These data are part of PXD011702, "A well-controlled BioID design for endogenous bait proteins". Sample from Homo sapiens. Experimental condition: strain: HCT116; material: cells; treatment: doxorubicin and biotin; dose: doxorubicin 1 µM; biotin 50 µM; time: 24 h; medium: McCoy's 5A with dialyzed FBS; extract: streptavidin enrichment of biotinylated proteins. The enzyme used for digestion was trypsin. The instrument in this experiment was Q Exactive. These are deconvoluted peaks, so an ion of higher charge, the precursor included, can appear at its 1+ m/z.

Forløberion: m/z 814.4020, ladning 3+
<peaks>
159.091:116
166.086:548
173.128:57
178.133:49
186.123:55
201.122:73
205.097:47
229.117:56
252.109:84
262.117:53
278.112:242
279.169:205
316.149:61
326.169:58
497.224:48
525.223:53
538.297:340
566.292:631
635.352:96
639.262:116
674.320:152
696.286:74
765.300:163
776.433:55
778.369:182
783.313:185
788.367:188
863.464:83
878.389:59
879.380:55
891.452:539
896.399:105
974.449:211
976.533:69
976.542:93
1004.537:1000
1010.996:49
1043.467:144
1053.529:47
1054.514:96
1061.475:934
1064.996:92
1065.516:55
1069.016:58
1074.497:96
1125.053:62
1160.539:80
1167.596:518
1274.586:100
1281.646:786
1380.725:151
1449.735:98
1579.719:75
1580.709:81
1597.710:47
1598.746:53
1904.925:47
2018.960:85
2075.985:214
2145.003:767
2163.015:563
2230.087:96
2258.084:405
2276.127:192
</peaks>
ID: LDSLHPDLIYNVSWNHNGSLF
Confidence: 0.99
Molecular formula: C112H161N29O33 | Calculated mass: 2440.1812 Da | Precursor error: +1.2 ppm | Cleavages seen: 17 of 20 | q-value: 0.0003 | Protein: Coronin-1B (CORO1B, Q9BR76) | Location: 171-191 | Organism: Homo sapiens | Specificity: one end was not made by the enzyme | Order taken from the database: L1-D2, L4-H5, P6-D7
Peak identities:
ion	m/z
imm. W	159.091
y1	166.086
a2	201.122
b2	229.117
internal-NH	252.109
internal-YN	278.112
y2	279.169
b3	316.149
internal-PDL	326.169
a5	538.297
b5	566.292
y6	674.320
b7	778.369
y7	788.367
a8	863.464
b8	891.452
y8	974.449
a9	976.542
b9	1004.537
y9-18	1043.467
y18-18^2	1054.514
y9	1061.475
y10	1160.539
b10	1167.596
y11	1274.586
b11	1281.646
b13-18	1449.735
b16	1904.925
b17	2018.960
b18	2075.985
b19-18	2145.003
b19	2163.015
b20-18	2258.084